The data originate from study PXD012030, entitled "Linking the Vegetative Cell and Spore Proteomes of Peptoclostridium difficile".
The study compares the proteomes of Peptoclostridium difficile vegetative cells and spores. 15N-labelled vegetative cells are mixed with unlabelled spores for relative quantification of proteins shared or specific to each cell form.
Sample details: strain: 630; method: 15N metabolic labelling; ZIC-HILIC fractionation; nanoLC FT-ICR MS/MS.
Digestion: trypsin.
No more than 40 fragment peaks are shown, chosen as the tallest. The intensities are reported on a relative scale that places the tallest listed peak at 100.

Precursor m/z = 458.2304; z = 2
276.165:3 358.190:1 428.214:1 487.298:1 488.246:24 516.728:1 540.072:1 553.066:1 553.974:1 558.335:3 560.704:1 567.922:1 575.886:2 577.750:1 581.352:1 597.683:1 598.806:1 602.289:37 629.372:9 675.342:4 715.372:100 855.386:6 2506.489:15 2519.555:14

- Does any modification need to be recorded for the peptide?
  None to report.

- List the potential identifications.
  AEINPDTR (confident)

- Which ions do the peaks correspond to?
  {"276.165": "y2", "488.246": "y4", "602.289": "y5", "715.372": "y6", "358.190": "y6^2", "428.214": "b4"}

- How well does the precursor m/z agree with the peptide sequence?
  The calculated m/z is 458.2302, so the error is +0.5 ppm.

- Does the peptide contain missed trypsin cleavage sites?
  None present.